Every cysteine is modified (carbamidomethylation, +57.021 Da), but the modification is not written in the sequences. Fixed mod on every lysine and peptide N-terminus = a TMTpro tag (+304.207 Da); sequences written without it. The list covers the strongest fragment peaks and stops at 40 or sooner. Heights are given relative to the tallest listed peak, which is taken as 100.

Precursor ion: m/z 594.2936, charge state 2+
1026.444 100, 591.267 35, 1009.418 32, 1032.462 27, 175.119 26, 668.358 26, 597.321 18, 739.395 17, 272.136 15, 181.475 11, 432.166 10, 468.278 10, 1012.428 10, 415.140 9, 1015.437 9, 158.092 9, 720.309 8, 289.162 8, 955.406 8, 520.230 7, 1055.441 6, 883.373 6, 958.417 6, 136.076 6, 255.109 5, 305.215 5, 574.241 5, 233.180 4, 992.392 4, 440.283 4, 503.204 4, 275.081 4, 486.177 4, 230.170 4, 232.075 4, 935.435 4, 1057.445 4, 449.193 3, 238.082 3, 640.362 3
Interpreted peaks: [(175.119, "y1"), (289.162, "y2"), (449.193, "y3"), (520.230, "y4"), (591.267, "y5"), (720.309, "y6"), (468.278, "b1"), (597.321, "b2"), (668.358, "b3"), (739.395, "b4"), (158.092, "y1-NH3"), (272.136, "y2-NH3"), (432.166, "y3-NH3"), (503.204, "y4-NH3"), (574.241, "y5-NH3"), (440.283, "a1"), (640.362, "a3"), (232.075, "AC internal"), (275.081, "CN internal"), (136.076, "imm Y"), (305.215, "cleaved tag")]
Best candidate: YEAACNR
Match confidence: confident
Molecular formula: C43[13C]7H79N13[15N]2O16S
Calculated monoisotopic mass: 1186.5725 Da
Bond coverage: 6 of 6
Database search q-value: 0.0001
Precursor neutral mass: 1186.573 Da

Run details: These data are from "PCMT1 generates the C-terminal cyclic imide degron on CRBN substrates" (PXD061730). Species in the dataset: Homo sapiens and Mus musculus. Experimental condition: run type: fraction series; material: hippocampus; tmt channels: wild type and Crbn knockout mice (4 each); fraction: 14. Digestion enzyme: trypsin. Instrument = Orbitrap Eclipse; fragmentation = HCD.